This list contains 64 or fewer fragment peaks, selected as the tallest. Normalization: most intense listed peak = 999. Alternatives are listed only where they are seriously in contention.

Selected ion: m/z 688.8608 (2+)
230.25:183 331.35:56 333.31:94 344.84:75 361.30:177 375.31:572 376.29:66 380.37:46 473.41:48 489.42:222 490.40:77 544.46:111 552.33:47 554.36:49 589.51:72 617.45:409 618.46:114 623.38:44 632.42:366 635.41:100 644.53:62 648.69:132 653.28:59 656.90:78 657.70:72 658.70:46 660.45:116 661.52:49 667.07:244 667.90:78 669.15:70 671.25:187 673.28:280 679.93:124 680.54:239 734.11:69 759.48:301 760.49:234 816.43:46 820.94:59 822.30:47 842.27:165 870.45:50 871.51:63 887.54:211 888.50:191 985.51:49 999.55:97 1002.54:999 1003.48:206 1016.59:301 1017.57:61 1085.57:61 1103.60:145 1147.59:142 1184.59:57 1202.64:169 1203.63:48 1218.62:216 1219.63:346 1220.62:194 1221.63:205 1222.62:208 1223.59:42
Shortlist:
  (tmt)-MQQAAQDTVR (99%)
Mods: a TMT 6/10/11-plex tag on the N-terminus
Formula: C53[13C]4H98N17[15N]O19S
Calculated mass: 1375.7081 Da
Error: -0.8 ppm
Share of listed intensity explained: 52%
Bond coverage: 8 of 9
Organism: Mus musculus
Observed mass: 1375.707 Da
Residues the ladder does not order: none
Fragment ions: 375.31 [y3 +TVR], 760.49 [y7], 888.50 [y8 +Q], 1016.59 [y9 +Q], 361.30 [b1 +(tmt)-M], 489.42 [b2 +Q], 617.45 [b3 +Q], 759.48 [b5 +AA], 887.54 [b6 +Q], 1002.54 [b7 +D], 1103.60 [b8 +T], 1202.64 [b9 +V], 871.51 [y8-NH3], 999.55 [y9-NH3], 985.51 [b7-NH3], 1085.57 [b8-H2O], 1184.59 [b9-H2O], 333.31 [a1], 589.51 [a3], 660.45 [a4], 679.93 [precursor-H2O^2], 376.29 [y3 iso1], 1003.48 [b7 iso1], 1017.57 [y9 iso1], 1203.63 [b9 iso1]

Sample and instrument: organism=Mus musculus. Protease used: trypsin. For these measurements the instrument was Orbitrap Fusion Lumos and fragmentation was done by CID. Fragments were measured at unit resolution, so match them within 0.5 m/z.